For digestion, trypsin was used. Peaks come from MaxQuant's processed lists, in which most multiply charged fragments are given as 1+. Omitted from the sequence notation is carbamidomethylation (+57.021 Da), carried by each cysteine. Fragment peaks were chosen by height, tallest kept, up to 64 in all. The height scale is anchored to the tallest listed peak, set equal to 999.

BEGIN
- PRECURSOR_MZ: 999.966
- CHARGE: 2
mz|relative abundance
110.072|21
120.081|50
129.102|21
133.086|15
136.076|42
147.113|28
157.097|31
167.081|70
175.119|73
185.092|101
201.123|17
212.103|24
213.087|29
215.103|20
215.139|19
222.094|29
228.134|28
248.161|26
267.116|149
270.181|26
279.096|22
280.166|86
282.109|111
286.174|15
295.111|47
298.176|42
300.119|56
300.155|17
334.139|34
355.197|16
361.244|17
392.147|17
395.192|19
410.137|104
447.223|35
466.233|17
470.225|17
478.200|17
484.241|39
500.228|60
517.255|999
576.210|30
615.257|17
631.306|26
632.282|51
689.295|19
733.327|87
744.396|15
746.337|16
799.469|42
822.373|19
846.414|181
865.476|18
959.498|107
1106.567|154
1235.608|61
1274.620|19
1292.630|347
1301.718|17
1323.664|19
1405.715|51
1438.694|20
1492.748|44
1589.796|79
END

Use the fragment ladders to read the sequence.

Charge 2+ and m/z 999.966 put the neutral mass of the precursor at 1997.917 Da.

We read the y series from the C-terminus, starting from water plus a proton (19.018):
y1 175.119: +156.101 = R
y(n) 517.255: +342.136 = an unassigned stretch
y(n) 632.282: +115.027 = D
y(n) 733.327: +101.045 = T
y(n) 846.414: +113.087 = L/I
y(n) 959.498: +113.084 = L/I
y(n) 1106.567: +147.069 = F
y(n) 1235.608: +129.041 = E
y(n) 1292.630: +57.022 = G
y(n) 1405.715: +113.085 = L/I
y(n) 1492.748: +87.033 = S
y(n) 1589.796: +97.048 = P
What remains between the final y ion and the whole peptide (MH+)? 409.13 = an unassigned stretch

b series | from N-terminus | start H+ (1.007):
b2 295.111: +294.104 = possibly F + M(+15.99), or M + Y
b3 410.137: +115.026 = D

Result: {294.104}DPSLGEFLLTD{342.136}R, incomplete where a mass is shown. L is written for L/I.

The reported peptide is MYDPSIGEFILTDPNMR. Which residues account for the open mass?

294.104: MY, 294.104 by calculation
342.136: PNM, 342.136 by calculation
Total: 1997.923 Da calculated, 1997.917 Da from the precursor.

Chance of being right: 99%
Peak labels: 120.08 imm(F), 136.08 imm(Y), 157.10 int. PS-CO, 167.08 int. PS-H2O, 175.12 y1, 185.09 int. PS, 201.12 int. SI, 212.10 int. PN, 213.09 int. DP, 215.14 int. LT, 267.12 a2, 279.10 int. YD, 280.17 int. PSI-H2O, 282.11 int. DPS-H2O, 295.11 b2, 298.18 int. PSI, 300.12 int. DPS, 300.16 int. IGE, 334.14 int. GEF, 355.20 int. PSIG, 410.14 b3, 447.22 int. IGEF, 484.24 int. PSIGE, 500.23 y4-NH3, 517.26 y4, 576.21 b5-H2O, 615.26 y5-NH3, 631.31 int. PSIGEF, 632.28 y5, 689.30 b6-H2O, 733.33 y6, 846.41 y7, 959.50 y8, 1106.57 y9, 1235.61 y10, 1274.62 y11-H2O, 1292.63 y11, 1405.72 y12, 1492.75 y13, 1589.80 y14